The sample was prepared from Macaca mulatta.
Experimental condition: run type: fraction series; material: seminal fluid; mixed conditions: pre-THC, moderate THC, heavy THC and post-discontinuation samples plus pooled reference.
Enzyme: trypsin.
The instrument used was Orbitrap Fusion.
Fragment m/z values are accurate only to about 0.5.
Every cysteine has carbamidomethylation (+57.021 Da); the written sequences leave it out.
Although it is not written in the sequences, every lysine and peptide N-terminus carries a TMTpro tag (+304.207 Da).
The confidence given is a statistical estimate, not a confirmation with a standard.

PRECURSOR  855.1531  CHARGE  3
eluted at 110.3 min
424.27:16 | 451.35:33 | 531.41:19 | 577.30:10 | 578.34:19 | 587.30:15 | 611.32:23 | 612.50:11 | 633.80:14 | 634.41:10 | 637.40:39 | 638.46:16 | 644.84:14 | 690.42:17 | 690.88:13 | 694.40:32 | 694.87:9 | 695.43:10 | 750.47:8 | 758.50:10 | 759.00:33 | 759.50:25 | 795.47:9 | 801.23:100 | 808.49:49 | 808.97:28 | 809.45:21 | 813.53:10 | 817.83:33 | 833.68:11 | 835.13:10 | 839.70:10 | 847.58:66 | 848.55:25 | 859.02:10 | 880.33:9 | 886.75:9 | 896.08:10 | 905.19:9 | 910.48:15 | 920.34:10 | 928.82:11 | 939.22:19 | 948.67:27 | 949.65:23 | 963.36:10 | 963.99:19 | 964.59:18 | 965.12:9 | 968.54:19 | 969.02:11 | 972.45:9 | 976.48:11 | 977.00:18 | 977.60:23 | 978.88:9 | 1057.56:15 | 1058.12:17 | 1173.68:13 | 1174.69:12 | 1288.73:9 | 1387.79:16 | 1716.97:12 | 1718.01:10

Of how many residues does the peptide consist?
17 residues.

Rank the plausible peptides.
LICGPNTIDVEVTPIWK
Probability: 0.99

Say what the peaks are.
y1 at 451.35 | y2 at 637.40 | y3 at 750.47 | y4 at 847.58 | y4++ at 424.27 | y5 at 948.67 | b2 at 531.41 | b8 at 1173.68 | b8++ at 587.30 | b9 at 1288.73 | b9++ at 644.84 | b10 at 1387.79 | b10++ at 694.40 | b11++ at 759.00 | b12++ at 808.49 | b13 at 1716.97 | b13++ at 859.02 | b15++ at 963.99 | b16++ at 1057.56 | b8-H2O++ at 578.34 | y4 iso1 at 848.55 | b8 iso1 at 1174.69 | b13 iso1 at 1718.01

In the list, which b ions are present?
b2, b8, b9, b10, b11, b12, b13, b15 and b16.

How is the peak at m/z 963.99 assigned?
The ion b15++ gives the peak at m/z 963.99; it corresponds to the first 15 residues (LICGPNTIDVEVTPI), charge 2+.

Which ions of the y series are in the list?
y1, y2, y3, y4 and y5.